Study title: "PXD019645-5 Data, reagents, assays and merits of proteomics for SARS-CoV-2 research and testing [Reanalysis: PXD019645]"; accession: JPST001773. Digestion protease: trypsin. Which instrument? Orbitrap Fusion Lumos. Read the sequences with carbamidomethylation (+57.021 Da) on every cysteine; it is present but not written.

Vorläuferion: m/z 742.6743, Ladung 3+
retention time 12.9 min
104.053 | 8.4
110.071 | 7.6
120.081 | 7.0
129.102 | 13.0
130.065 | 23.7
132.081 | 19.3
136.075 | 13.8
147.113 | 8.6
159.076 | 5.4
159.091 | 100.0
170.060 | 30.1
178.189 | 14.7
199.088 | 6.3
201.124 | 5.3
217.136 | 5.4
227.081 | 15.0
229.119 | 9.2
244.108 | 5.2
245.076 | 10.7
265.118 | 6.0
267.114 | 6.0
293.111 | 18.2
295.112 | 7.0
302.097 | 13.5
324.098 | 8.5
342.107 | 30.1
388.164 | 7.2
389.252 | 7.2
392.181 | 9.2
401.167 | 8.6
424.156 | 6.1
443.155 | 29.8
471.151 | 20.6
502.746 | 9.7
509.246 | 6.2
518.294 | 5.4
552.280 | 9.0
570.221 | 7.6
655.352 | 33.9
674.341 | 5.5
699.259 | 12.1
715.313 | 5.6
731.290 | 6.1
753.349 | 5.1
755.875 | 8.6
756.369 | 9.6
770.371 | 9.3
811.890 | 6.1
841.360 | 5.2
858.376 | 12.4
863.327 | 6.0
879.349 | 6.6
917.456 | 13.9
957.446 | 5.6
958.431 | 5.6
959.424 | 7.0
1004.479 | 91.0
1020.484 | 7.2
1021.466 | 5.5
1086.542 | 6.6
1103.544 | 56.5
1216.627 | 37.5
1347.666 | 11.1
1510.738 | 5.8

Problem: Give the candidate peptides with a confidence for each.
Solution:
  WGDEVEYMLVSFDHENKK [0.99]

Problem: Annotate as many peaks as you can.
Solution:
y1	147.11
y3	389.25
y4	518.29
y5	655.35
y6	770.37
y7	917.46
y8	1004.48
y8++	502.75
y9	1103.54
y9++	552.28
y10	1216.63
y11	1347.67
y11++	674.34
y12	1510.74
y12++	755.88
y17++	1020.48
b2	244.11
b7	879.35
y1-H2O	129.10
y6-NH3	753.35
y9-NH3	1086.54
y13-NH3++	811.89
internal EV-CO	201.12
internal EV	229.12
internal DE	245.08
internal EY-CO	265.12
internal EY	293.11
internal YM	295.11
internal GDE	302.10
internal VEY	392.18
internal GDEV	401.17
internal EYM	424.16
internal HENK	509.25
imm. M	104.05
imm. H	110.07
imm. F	120.08
imm. Y	136.08
imm. W	159.09

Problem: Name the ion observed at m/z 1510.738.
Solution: That peak, m/z 1510.738, is y12: the last 12 residues (YMLVSFDHENKK), charge 1+.

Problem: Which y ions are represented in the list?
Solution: y1, y3, y4, y5, y6, y7, y8, y9, y10, y11, y12 and y17.

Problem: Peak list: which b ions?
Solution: b2 and b7.

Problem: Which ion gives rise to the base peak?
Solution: The peak at m/z 159.091 belongs to imm. W, i.e. the immonium ion of tryptophan.